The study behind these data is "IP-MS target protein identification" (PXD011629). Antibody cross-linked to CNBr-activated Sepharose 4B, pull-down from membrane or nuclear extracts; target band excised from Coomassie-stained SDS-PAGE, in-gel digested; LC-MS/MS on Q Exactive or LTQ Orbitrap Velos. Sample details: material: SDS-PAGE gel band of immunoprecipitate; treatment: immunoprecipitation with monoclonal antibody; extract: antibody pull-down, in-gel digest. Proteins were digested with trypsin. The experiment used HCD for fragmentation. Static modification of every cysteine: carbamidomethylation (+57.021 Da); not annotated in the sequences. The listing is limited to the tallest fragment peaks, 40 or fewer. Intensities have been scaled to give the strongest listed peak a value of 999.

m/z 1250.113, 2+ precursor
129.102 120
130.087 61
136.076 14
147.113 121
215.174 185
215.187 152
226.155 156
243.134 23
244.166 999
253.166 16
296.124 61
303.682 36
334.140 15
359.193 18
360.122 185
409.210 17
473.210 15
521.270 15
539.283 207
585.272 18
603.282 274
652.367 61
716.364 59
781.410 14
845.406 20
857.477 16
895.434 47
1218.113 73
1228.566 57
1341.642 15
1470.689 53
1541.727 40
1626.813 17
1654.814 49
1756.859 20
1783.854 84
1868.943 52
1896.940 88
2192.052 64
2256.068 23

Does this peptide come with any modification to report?
Yes. Present: oxidation on M18.

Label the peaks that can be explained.
147.113 → y1
244.166 → y2
359.193 → y3
603.282 → y5
716.364 → y6
845.406 → y7
895.434 → b7
1228.566 → b10
1341.642 → b11
1470.689 → b12
1541.727 → b13
1654.814 → b14
1783.854 → b15
1896.940 → b16
2256.068 → b19
129.102 → y1-H2O
130.087 → y1-NH3
226.155 → y2-H2O
539.283 → y5-CH4SO
585.272 → y5-H2O
652.367 → y6-CH4SO
781.410 → y7-CH4SO
253.166 → b2-NH3
2192.052 → b19-CH4SO
1626.813 → a14
1868.943 → a16
1218.113 → p-CH4SO^2
243.134 → internal-EI
334.140 → internal-FGE
360.122 → internal-PM[+15.9949]D
473.210 → internal-LPM[+15.9949]D
136.076 → immonium Y

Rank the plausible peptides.
IREYFGEFGEIEAIELPM[+15.9949]DPK (confidence 99%)

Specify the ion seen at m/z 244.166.
Peak at m/z 244.166, assigned y2: the last 2 residues (PK), charge 1+.

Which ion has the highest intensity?
That's y2 at m/z 244.166, in other words the last 2 residues (PK), charge 1+.

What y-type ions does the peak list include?
y1, y2, y3, y5, y6 and y7.

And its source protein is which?
Heterogeneous nuclear ribonucleoprotein A/B (HNRNPAB, Q99729, Homo sapiens), residues 170 to 190.